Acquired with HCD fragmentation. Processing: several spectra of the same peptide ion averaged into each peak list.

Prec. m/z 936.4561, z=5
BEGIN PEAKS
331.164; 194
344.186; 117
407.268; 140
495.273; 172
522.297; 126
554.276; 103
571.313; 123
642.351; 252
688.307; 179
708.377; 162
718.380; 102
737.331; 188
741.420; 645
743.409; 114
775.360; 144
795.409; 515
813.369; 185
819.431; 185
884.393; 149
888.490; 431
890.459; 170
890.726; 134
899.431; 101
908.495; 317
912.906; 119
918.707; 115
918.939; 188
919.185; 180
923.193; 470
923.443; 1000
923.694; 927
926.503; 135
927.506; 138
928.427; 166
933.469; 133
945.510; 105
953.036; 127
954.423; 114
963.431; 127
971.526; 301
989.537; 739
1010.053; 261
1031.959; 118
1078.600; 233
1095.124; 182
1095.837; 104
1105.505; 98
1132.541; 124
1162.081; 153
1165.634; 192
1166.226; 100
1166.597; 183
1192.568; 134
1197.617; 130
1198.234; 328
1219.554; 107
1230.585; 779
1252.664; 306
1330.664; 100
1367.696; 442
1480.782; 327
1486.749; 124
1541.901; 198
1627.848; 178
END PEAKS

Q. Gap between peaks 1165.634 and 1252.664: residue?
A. The gap amounts to 87.030; the matching residue is serine (S) at residue mass 87.032.

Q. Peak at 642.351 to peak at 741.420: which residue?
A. Gap: 99.069 | Match: valine (V) | Residue mass: 99.068

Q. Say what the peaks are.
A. 344.19 [internal-LET] | 407.27 [y3+] | 495.27 [b9++] | 522.30 [y4+] | 642.35 [b6+] | 708.38 [y5+] | 741.42 [b7+] | 795.41 [y6+] | 888.49 [b8+] | 908.50 [y7+] | 971.53 [b9-H2O+] | 989.54 [b9+] | 1078.60 [y9+] | 1165.63 [y10+] | 1198.23 [y31+++] | 1252.66 [y11+] | 1330.66 [y23++] | 1367.70 [y12+] | 1480.78 [y13+] | 1627.85 [y14+]

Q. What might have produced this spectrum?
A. GLKDLDVFTPPTFDDEEVAEHTNLETHFIDSSGLISWDLFK
Confidence in the match: 99%

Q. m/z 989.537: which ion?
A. It is b9+ at m/z 989.537: the first 9 residues (GLKDLDVFT), charge 1+.